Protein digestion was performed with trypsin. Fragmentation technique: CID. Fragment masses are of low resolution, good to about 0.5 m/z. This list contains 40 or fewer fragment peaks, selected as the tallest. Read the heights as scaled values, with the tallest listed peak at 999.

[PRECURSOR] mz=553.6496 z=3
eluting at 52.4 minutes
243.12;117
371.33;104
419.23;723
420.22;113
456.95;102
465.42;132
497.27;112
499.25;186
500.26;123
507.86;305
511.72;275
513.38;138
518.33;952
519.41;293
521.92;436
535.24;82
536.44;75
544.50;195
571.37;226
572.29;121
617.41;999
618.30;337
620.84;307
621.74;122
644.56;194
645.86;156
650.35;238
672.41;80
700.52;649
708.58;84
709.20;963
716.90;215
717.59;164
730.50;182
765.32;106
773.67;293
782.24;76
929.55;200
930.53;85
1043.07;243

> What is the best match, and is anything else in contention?
IEQKPGEFIVVFPR (0.99)

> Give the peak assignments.
617.41 [y5]; 709.20 [y12++]; 518.33 [y4]; 419.23 [y3]; 521.92 [b9++]; 618.30 [y5 iso1]; 620.84 [b11++]; 519.41 [y4 iso1]; 773.67 [y13++]; 571.37 [b10++]; 929.55 [b8]; 499.25 [b4]; 730.50 [y6]; 465.42 [b8++]; 243.12 [b2]; 420.22 [y3 iso1]; 371.33 [b3]; 930.53 [b8 iso1]; 782.24 [b7]

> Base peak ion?
At m/z 617.41: y5, corresponding to the last 5 residues (VVFPR), charge 1+.

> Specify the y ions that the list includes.
y3, y4, y5, y6, y12 and y13.

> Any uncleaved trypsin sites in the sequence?
No missed cleavages.